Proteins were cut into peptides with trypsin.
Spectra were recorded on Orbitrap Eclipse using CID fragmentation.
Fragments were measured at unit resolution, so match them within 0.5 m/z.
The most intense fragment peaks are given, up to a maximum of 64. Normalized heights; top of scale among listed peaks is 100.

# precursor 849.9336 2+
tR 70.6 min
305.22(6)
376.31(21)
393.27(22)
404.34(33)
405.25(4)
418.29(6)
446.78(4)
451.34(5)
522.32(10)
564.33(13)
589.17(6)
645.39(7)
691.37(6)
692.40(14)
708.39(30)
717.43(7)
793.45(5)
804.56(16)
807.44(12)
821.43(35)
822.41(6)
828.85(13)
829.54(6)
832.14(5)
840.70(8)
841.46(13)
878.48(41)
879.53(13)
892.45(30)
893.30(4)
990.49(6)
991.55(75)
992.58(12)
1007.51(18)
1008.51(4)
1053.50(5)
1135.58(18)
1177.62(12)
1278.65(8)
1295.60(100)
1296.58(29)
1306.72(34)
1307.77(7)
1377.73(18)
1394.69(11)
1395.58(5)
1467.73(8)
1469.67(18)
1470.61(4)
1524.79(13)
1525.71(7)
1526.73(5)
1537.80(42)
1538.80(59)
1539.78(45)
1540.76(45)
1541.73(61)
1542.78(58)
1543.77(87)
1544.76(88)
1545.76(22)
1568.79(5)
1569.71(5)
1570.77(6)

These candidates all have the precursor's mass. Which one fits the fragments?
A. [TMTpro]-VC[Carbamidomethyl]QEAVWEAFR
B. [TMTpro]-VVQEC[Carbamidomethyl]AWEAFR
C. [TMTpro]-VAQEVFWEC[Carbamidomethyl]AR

The answer is A.

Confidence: 99%
Fragment annotation: y2-NH3 305.22, a1 376.31, y3 393.27, b1 404.34, b1 13C 405.25, y4 522.32, b2 564.33, y5-NH3 691.37, b3 692.40, y5 708.39, a4 793.45, b4-NH3 804.56, y6 807.44, b4 821.43, b4 13C 822.41, y7 878.48, y7 13C 879.53, b5 892.45, b5 13C 893.30, y8-NH3 990.49, b6 991.55, b6 13C 992.58, y8 1007.51, y8 13C 1008.51, y9 1135.58, b7 1177.62, y10 1295.60, y10 13C 1296.58, b8 1306.72, b8 13C 1307.77, b9 1377.73, b10 1524.79, b10 13C 1525.71